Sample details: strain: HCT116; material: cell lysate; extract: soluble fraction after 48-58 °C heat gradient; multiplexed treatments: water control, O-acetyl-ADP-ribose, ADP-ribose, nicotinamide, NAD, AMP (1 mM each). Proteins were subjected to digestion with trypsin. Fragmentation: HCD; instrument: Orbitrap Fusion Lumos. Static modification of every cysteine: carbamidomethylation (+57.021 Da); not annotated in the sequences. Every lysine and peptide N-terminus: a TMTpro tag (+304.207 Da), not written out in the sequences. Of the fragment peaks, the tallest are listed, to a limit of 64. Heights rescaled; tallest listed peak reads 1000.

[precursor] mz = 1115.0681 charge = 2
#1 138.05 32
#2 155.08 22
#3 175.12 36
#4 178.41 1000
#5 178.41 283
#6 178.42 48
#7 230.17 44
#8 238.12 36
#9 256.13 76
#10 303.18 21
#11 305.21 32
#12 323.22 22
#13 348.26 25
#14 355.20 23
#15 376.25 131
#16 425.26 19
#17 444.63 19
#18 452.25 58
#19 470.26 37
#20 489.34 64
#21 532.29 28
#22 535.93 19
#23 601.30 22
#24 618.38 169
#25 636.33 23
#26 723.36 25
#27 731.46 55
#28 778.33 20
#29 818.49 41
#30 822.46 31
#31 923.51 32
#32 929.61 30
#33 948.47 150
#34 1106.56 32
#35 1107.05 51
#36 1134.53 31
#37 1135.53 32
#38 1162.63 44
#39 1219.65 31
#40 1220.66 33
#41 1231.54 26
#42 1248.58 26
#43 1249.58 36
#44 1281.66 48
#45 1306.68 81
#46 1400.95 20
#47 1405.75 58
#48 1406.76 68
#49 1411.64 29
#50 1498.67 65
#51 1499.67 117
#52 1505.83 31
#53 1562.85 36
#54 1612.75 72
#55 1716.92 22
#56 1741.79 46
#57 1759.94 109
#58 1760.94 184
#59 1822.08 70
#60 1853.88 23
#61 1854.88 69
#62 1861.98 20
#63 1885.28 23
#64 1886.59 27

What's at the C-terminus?
R (arginine).

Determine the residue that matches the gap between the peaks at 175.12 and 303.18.
Subtraction gives 128.06, which matches the residue mass of glutamine (Q) (128.06).

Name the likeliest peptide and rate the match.
ALEISYNGEPQSWFQR (very high)

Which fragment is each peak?
- y1, 175.12
- y2, 303.18
- y4, 636.33
- y5, 723.36
- y7, 948.47
- y9, 1134.53
- y10, 1248.58
- y11, 1411.64
- y12, 1498.67
- y15, 1853.88
- b1, 376.25
- b2, 489.34
- b3, 618.38
- b4, 731.46
- b5, 818.49
- b9, 1281.66
- y10-NH3, 1231.54
- a1, 348.26
- precursor-NH3^2, 1106.56
- cleaved tag, 305.21
- precursor-NH3^2+i, 1107.05
- y9+i, 1135.53
- y10+i, 1249.58

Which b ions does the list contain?
b1, b2, b3, b4, b5 and b9.

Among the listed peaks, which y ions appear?
y1, y2, y4, y5, y7, y9, y10, y11, y12 and y15.

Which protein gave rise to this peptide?
DNA (cytosine-5)-methyltransferase 1 (DNMT1, P26358), residues 1383 to 1398.

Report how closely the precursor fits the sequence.
Error in ppm: +1.3 (calculated m/z 1115.0666).